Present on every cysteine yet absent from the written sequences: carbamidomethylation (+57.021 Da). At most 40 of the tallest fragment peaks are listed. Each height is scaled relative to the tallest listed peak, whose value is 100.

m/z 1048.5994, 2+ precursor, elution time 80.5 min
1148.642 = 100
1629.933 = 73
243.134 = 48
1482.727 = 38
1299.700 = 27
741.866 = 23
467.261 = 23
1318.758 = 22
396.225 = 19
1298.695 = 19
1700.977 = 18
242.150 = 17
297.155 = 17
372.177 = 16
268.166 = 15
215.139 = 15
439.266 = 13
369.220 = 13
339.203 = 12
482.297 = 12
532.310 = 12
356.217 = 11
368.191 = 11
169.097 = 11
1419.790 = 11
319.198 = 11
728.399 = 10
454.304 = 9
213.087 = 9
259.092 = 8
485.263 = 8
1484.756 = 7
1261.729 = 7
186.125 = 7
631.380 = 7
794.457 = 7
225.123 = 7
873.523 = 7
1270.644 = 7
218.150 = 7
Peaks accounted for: 369.220 = y3, 794.457 = y8, 1148.642 = y12, 1261.729 = y13, 1318.758 = y14, 1419.790 = y15, 1629.933 = y17, 1700.977 = y18, 297.155 = b4, 396.225 = b5, 467.261 = b6, 439.266 = a6, 169.097 = int(AP), 215.139 = int(LT), 242.150 = int(AVA), 268.166 = int(PAV), 339.203 = int(APAV), 482.297 = int(PLTGI)
Leading candidate: GAPAVAPLTGIPSVAPVAGTPPR, 90%
Precursor mass error: +2.5 ppm
Backbone bonds with an ion: 9 of 22
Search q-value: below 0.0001
From protein: Uncharacterized protein (MXAN_0371, Q1DFC8)
Neutral mass: 2095.184 Da
Likely interfering peptide: LELEEPDYEHIFYVTAK (2+), giving 218.150 = y2, 243.134 = b2, 319.198 = y3, 356.217 = b3, 485.263 = b4, 728.399 = y6, 1270.644 = y10, 1482.727 = y12

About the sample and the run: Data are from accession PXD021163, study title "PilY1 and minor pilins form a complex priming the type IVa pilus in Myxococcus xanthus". The sample was taken from Myxococcus xanthus DK 1622. Sample conditions: strain: DK1622 derivative. Digested with trypsin. Instrument of acquisition: Q Exactive.